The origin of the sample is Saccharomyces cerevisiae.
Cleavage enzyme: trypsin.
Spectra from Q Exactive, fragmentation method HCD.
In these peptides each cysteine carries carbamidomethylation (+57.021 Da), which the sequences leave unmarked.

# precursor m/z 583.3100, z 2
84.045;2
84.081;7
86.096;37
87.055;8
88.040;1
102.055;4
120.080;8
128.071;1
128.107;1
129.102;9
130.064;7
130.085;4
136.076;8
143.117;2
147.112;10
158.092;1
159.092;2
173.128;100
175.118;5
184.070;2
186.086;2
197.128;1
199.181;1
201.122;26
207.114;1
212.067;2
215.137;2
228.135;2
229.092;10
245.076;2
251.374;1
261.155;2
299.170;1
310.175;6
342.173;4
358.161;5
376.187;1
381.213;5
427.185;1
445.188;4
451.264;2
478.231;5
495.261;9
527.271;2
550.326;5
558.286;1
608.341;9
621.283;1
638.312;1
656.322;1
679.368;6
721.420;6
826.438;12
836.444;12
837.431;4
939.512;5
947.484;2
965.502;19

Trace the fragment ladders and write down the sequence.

The precursor sits at m/z 583.3100 with charge 2+, so the neutral mass is 1164.605 Da.

y ions, from the C-terminus, starting at water plus a proton (19.018):
y1 147.112: +128.094 = K
y2 310.175: +163.063 = Y
y3 381.213: +71.038 = A
y4 495.261: +114.048 = N
y5 608.341: +113.080 = L/I
y6 721.420: +113.079 = L/I
y7 836.444: +115.024 = D
y8 965.502: +129.058 = E
Gap from the last y ion to MH+: 200.11 = a gap that may be L/I + S, or T + V (this step gives no order)

Beginning at a proton (1.007), read the b ions from the N-terminus:
b2 201.122: +200.115 = a gap that may be L/I + S, or T + V (this step gives no order)
b4 445.188: +244.066 = a gap that may be D + E (this step gives no order)
b5 558.286: +113.098 = L/I

Result: <200.115>EDLLNAYK, incomplete where a mass is shown. Mass does not tell L from I, so L stands for either.

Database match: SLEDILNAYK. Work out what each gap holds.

200.115 Da is SL, whose residues add up to 200.116.
Calculated mass 1164.603 Da; observed 1164.605 Da.

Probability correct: 0.99
Assignments:
- imm(E-H2O), 84.05
- imm(K-NH3), 84.08
- imm(L/I), 86.10
- imm(N), 87.06
- imm(D), 88.04
- imm(E), 102.06
- y1-H2O, 129.10
- y1-NH3, 130.09
- imm(Y), 136.08
- y1, 147.11
- NA-CO internal, 158.09
- a2, 173.13
- NA internal, 186.09
- b2, 201.12
- LN internal, 228.14
- ED internal, 245.08
- LNA internal, 299.17
- y2, 310.18
- LED internal, 358.16
- y3, 381.21
- b4-H2O, 427.19
- b4, 445.19
- y4-NH3, 478.23
- y4, 495.26
- b5, 558.29
- y5, 608.34
- y6, 721.42
- y7, 836.44
- y8-H2O, 947.48
- y8, 965.50